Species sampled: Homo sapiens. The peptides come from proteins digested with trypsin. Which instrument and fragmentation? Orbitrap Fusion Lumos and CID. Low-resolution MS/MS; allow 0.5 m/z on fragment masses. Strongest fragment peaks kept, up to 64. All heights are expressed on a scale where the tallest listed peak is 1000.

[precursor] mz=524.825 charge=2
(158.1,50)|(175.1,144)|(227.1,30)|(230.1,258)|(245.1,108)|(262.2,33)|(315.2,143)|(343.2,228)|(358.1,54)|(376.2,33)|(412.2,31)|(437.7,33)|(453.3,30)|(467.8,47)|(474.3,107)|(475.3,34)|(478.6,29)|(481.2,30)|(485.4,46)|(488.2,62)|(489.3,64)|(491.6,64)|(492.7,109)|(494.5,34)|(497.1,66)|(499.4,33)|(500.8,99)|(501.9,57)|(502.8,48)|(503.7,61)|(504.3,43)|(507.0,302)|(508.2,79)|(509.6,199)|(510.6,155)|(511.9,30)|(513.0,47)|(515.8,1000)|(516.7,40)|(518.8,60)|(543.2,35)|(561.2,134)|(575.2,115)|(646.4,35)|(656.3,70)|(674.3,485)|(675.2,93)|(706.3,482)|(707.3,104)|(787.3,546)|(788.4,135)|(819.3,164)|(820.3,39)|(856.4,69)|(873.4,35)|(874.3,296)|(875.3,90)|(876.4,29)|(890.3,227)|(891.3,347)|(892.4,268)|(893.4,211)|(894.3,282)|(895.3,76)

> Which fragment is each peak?
175.1 y1 +R | 262.2 y2 +S | 488.2 y4 +LL | 575.2 y5 +S | 706.3 y6 +M | 343.2 b1 +[TMT6plex]-I | 474.3 b2 +M | 561.2 b3 +S | 674.3 b4 +L | 787.3 b5 +L | 874.3 b6 +S | 358.1 y3-NH3 | 543.2 b3-H2O | 656.3 b4-H2O | 856.4 b6-H2O | 315.2 a1 | 245.1 y2-NH3 or y4++ | 515.8 parent-H2O++ | 475.3 b2 isotope | 675.2 b4 isotope | 707.3 y6 isotope | 788.4 b5 isotope | 875.3 b6 isotope

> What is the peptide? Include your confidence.
[TMT6plex]-IMSLLSR 0.95

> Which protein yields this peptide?
DNA topoisomerase 2-binding protein 1 (TOPBP1, Q92547), residues 582 to 588.